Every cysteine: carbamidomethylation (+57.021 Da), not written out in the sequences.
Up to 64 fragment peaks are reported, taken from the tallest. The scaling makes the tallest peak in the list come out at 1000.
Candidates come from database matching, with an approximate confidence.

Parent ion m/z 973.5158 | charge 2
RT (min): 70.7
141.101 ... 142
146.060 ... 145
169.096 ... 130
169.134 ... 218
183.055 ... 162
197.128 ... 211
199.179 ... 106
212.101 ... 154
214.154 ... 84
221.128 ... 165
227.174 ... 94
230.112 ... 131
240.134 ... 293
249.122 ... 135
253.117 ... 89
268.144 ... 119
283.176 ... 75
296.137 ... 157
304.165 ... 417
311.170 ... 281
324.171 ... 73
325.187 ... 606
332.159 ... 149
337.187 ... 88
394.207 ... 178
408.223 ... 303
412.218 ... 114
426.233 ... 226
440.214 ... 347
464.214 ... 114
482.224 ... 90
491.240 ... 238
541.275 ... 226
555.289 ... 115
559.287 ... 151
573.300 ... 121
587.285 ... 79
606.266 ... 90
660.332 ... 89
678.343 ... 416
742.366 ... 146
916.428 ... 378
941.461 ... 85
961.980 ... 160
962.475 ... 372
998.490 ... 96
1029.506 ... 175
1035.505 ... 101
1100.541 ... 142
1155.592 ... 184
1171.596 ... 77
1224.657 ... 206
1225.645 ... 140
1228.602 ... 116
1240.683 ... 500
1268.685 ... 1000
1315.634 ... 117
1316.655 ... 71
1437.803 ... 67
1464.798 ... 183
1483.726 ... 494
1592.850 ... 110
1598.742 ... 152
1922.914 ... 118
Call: LLEGEENRITIPVQTFS
Chance of being right: 0.90
Alternatives: nothing close
PTMs: none
Monoisotopic mass: 1945.0157 Da
Explained intensity: 33%
Protein: Glial fibrillary acidic protein (GFAP, P14136)
Location: 369-385
Protein's organism: Homo sapiens
Order not fixed by the main ion series: E3-R8, I9-T10, P12-V13, F16-S17
Marked peaks:
141.101 ... 142 ?
146.060 ... 145 ?
169.096 ... 130 ?
169.134 ... 218 ?
183.055 ... 162 ?
197.128 ... 211 ?
199.179 ... 106 a2
212.101 ... 154 ?
214.154 ... 84 ?
221.128 ... 165 ?
227.174 ... 94 b2
230.112 ... 131 ?
240.134 ... 293 ?
249.122 ... 135 ?
253.117 ... 89 y2
268.144 ... 119 ?
283.176 ... 75 ?
296.137 ... 157 ?
304.165 ... 417 ?
311.170 ... 281 ?
324.171 ... 73 ?
325.187 ... 606 internal PVQ
332.159 ... 149 ?
337.187 ... 88 ?
394.207 ... 178 ?
408.223 ... 303 ?
412.218 ... 114 ?
426.233 ... 226 internal PVQT
440.214 ... 347 ?
464.214 ... 114 y4-18
482.224 ... 90 y4
491.240 ... 238 ?
541.275 ... 226 ?
555.289 ... 115 ?
559.287 ... 151 ?
573.300 ... 121 internal PVQTF
587.285 ... 79 ?
606.266 ... 90 ?
660.332 ... 89 y6-18
678.343 ... 416 y6
742.366 ... 146 ?
916.428 ... 378 ?
941.461 ... 85 b8
961.980 ... 160 ?
962.475 ... 372 ?
998.490 ... 96 ?
1029.506 ... 175 ?
1035.505 ... 101 ?
1100.541 ... 142 ?
1155.592 ... 184 b10
1171.596 ... 77 ?
1224.657 ... 206 ?
1225.645 ... 140 ?
1228.602 ... 116 ?
1240.683 ... 500 a11
1268.685 ... 1000 b11
1315.634 ... 117 ?
1316.655 ... 71 ?
1437.803 ... 67 ?
1464.798 ... 183 b13
1483.726 ... 494 ?
1592.850 ... 110 b14
1598.742 ... 152 ?
1922.914 ... 118 ?

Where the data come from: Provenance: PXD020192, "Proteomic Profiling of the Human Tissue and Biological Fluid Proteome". Sampled organism(s): Homo sapiens. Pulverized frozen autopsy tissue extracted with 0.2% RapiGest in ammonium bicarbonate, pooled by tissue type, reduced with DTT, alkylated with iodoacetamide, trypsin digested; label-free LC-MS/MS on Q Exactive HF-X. Sample details: material: medulla oblongata; clinical group: normal. Proteolysis: trypsin. The experiment used HCD for fragmentation.